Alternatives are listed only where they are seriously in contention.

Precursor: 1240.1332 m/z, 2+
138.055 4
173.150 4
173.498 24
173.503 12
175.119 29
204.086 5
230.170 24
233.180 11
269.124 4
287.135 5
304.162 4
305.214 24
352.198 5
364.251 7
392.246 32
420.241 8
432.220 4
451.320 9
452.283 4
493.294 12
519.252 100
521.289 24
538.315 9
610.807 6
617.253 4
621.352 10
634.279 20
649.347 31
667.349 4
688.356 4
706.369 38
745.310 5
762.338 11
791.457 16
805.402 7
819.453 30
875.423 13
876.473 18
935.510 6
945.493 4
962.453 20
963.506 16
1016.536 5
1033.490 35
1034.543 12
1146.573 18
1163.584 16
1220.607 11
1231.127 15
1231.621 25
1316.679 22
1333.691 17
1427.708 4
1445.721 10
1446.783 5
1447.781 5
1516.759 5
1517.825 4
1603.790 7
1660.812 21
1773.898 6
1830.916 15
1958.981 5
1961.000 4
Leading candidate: [TMTpro]-SEQGLGSAEGLIASLQDSQER
Match probability: 99%
Chemical formula: C96[13C]7H172N28[15N]2O40; Monoisotopic mass: 2478.2523 Da; Precursor mass error: -0.2 ppm; Intensity explained: 84%; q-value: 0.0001; Observed mass: 2478.252 Da; Stretches of unproven order: none
Peak identities: {"y4+": 519.25, "b4+": 706.37, "y9+": 1033.49, "b1+": 392.25, "b3+": 649.35, "b5+": 819.45, "y1+": 175.12, "parent-NH3++": 1231.62, "intact tag": 305.21, "b2+": 521.29, "y12+": 1316.68, "y16+": 1660.81, "y5+": 634.28, "y8+": 962.45, "b6+": 876.47, "y10+": 1146.57, "b11+": 1333.69, "b7+": 963.51, "b9+": 1163.58, "a5+": 791.46, "y18+": 1830.92, "parent-H2O++": 1231.13, "y7+": 875.42, "a2+": 493.29, "b8+": 1034.54, "y6+": 762.34, "b10+": 1220.61, "y13+": 1445.72, "a3+": 621.35, "a1+": 364.25, "y15+": 1603.79, "a7+": 935.51, "y17+": 1773.90, "b12+ iso1": 1447.78, "b8-H2O+": 1016.54, "b12+": 1446.78, "y2-NH3+": 287.14, "y6-NH3+": 745.31, "y14+": 1516.76, "y19+": 1958.98, "b13+": 1517.83, "y2+": 304.16, "b17+": 1961.00, "y5-NH3+": 617.25, "b4-H2O+": 688.36, "b7-H2O+": 945.49, "y13-H2O+": 1427.71, "y3+": 432.22}

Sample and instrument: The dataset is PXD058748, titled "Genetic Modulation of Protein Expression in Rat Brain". In terms of species, the sample is from Rattus norvegicus. Recorded for this sample: material: whole brain. Protease for the digest: trypsin. Run on Orbitrap Fusion, fragmented with HCD.